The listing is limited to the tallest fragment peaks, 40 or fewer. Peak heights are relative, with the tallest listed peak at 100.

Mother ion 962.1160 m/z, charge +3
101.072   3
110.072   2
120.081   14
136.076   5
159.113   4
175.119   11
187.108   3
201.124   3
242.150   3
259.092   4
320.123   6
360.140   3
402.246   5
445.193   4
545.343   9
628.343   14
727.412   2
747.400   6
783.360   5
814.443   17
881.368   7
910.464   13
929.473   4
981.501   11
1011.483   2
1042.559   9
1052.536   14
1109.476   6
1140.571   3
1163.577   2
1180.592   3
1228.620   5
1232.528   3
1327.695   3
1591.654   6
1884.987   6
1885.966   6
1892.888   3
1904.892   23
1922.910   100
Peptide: FGDFDEIGHDVTEELQAAYSDERLK
Probability: 0.90
Not ruled out: none found
Chemical formula: C126H186N32O46
Calculated mass: 2883.3199 Da
Share of listed intensity explained: 32%
Bond coverage: 10 of 24
From protein: Uncharacterized protein YpgR (ypgR, P54169)
Position in protein: 162-186
Taxon: Bacillus subtilis
Peaks accounted for: y9+ = 1052.536, F immonium = 120.081, y7+ = 910.464, y8+ = 981.501, y4+ = 545.343, b8+ = 881.368, b14+ = 1591.654, b3+ = 320.123, y6+ = 747.400, Y immonium = 136.076, internal-DVTE = 445.193, b11+ = 1232.528, y10+ = 1180.592, internal-TEE = 360.140, Q immonium = 101.072, H immonium = 110.072, y10-NH3+ = 1163.577

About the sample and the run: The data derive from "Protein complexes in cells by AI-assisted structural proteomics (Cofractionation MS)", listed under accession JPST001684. The sample under study is from Bacillus subtilis subsp. subtilis str. 168. Recorded for this sample: strain: 168. Protease for the digest: trypsin. Tandem mass spectra were obtained on Q Exactive.